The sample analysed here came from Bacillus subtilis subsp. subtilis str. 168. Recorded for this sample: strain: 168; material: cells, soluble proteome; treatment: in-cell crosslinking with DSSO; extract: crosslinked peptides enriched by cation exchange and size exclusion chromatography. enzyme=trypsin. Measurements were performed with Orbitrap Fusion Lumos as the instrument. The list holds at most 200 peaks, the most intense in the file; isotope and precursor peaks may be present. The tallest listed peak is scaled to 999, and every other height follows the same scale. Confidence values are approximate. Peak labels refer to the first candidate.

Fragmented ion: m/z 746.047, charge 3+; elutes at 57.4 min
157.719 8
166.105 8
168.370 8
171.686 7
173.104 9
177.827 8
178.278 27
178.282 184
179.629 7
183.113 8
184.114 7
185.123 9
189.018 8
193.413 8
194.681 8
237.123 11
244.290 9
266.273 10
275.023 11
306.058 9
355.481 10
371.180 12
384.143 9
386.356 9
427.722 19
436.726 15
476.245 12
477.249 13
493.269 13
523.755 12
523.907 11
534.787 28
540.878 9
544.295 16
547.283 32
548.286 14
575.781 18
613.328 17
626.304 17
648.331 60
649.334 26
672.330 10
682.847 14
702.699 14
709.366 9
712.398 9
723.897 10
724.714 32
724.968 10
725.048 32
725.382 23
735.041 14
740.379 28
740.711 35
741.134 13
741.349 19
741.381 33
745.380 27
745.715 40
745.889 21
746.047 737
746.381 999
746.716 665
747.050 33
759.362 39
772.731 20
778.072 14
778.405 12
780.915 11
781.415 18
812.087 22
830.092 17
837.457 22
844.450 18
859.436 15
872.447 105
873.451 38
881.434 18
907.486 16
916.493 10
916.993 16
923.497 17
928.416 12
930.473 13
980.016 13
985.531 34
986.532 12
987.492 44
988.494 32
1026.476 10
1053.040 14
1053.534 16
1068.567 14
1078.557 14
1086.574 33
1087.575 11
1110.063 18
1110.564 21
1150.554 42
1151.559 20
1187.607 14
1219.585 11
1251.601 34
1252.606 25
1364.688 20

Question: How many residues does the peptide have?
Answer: Number of residues: 20.

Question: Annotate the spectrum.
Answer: y(5)+ = 613.328, y(6)+ = 712.398, y(7)+ = 859.436, y(8)+ = 930.473, y(9)+ = 987.492, y(10)+ = 1150.554, y(10)++ = 575.781, y(11)+ = 1251.601, y(11)++ = 626.304, y(12)+ = 1364.688, y(12)++ = 682.847, b(6)+ = 672.330, b(7)+ = 759.362, b(8)+ = 872.447, b(8)++ = 436.726, b(9)+ = 985.531, b(9)++ = 493.269, b(10)+ = 1086.574, y(9)-CH4SO+ = 923.497, y(11)-CH4SO+ = 1187.607, b(7)-H2O+ = 741.349, b(7)-H2O++ = 371.180, b(8)-H2O++ = 427.722, b(10)-H2O+ = 1068.567, b(10)-H2O++ = 534.787, a(8)+ = 844.450, precursor-CH4SO+++ = 724.714, precursor+++ = 746.047, precursor-CH4SO+++ 13C = 725.048, precursor-CH4SO+++ 13C2 = 725.382, precursor+++ 13C = 746.381, precursor+++ 13C2 = 746.716, precursor+++ 13C3 = 747.050, b(8)+ 13C = 873.451, b(9)+ 13C = 986.532, y(9)+ 13C = 988.494, b(10)+ 13C = 1087.575, y(10)+ 13C = 1151.559, y(11)+ 13C = 1252.606

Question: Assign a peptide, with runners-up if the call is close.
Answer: {"REGTDLSIITYGAM[+15.9949]VHESLK": 0.99}

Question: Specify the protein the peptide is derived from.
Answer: Pyruvate dehydrogenase E1 component subunit beta (pdhB, P21882), residues 200 to 219.